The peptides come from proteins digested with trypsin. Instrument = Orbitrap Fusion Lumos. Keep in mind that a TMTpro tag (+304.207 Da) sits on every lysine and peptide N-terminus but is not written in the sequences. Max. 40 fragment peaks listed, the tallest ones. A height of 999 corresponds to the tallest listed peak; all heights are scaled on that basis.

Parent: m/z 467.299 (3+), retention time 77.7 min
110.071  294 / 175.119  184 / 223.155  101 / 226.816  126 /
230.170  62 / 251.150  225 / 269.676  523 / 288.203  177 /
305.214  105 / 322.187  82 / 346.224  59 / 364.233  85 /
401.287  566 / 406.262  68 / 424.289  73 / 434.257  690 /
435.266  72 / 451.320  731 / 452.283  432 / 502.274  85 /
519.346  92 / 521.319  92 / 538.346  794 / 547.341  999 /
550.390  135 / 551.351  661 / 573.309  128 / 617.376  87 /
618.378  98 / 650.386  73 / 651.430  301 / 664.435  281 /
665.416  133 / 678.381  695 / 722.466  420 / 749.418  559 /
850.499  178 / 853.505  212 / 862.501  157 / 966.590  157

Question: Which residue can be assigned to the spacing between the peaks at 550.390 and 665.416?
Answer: The distance between the peaks is 115.026, which fits the residue mass of aspartate (D), 115.027.

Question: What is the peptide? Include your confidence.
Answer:
1) FVLADVK (0.99)

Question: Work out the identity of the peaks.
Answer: y1 at 451.320, b2 at 551.351, b1 at 452.283, b3 at 664.435, b5 at 850.499, y2 at 550.390, y3 at 665.416, cleaved tag at 305.214, a1 at 424.289
Further peaks fit a co-eluting peptide: ELMALHLLR, charge 3, m/z 467.28; its peaks: y1 at 175.119, y2 at 288.203, y3 at 401.287, y4 at 538.346, b2 at 547.341, y5 at 651.430, b3 at 678.381, y6 at 722.466, b4 at 749.418, y7 at 853.505, b5 at 862.501, y8 at 966.590